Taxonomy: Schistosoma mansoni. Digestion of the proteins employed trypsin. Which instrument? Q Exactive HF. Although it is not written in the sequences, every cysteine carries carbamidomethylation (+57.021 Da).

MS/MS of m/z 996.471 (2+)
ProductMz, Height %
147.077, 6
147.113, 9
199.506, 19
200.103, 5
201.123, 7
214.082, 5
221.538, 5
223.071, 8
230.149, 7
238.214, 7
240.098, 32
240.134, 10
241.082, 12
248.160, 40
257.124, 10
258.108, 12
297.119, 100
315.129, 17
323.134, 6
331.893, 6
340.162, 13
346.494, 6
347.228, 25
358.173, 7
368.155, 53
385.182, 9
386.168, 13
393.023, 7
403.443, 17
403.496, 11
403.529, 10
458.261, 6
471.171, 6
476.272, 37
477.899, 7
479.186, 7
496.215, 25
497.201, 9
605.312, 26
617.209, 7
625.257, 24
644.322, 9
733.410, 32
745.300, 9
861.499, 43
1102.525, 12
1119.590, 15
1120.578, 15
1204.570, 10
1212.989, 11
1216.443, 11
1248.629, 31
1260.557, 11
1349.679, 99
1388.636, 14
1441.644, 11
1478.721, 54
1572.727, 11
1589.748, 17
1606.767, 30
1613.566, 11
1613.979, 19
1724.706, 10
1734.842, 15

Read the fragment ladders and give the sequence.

With a charge of 2+, the precursor at m/z 996.471 amounts to 1990.927 Da as a neutral molecule.

Starting from water plus a proton (19.018), the y series reads from the C-terminus:
y1 147.113: +128.095 = K
y2 248.160: +101.047 = T
y3 347.228: +99.068 = V
y4 476.272: +129.044 = E
y5 605.312: +129.040 = E
y6 733.410: +128.098 = K
y7 861.499: +128.089 = K
y9 1119.590: +258.091 = perhaps E + E
y10 1248.629: +129.039 = E
y11 1349.679: +101.050 = T
y12 1478.721: +129.042 = E
y13 1606.767: +128.046 = Q
y(n) 1734.842: +128.075 = perhaps K, or Q, or A + G (order unknown)
How far from the last y ion to MH+? 257.09 = perhaps C(+57.02) + P, or E + Q (order unknown)

The b series goes from the N-terminus, and its starting value is a proton (1.007):
b2 258.108: +257.101 = perhaps A + W, or C(+57.02) + P, or E + Q (order unknown)
b3 315.129: +57.021 = G
b4 386.168: +71.039 = A

From these steps alone: <257.101>GAQETE<258.091>KKEEVTK.

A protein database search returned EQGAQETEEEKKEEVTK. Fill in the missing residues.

Gap 257.101 -> EQ (257.101)
Gap 258.091 -> EE (258.085)
Total: 1990.933 Da calculated, 1990.927 Da from the precursor.

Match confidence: 99%
Ion assignments: 297.119 b3-H2O, 1349.679 y11, 1478.721 y12, 368.155 b4-H2O, 861.499 y7, 248.160 y2, 476.272 y4, 240.098 b2-H2O, 733.410 y6, 1248.629 y10, 1606.767 y13, 605.312 y5, 496.215 b5-H2O, 347.228 y3, 625.257 b6-H2O, 315.129 b3, 1589.748 y13-NH3, 1119.590 y9, 1734.842 y15, 386.168 b4, 258.108 b2, 241.082 b2-NH3, 257.124 int QGA, 385.182 int QGAQ, 497.201 b5-NH3, 147.113 y1, 230.149 y2-H2O, 201.123 int VT, 358.173 a4, 458.261 y4-H2O, 200.103 int AQ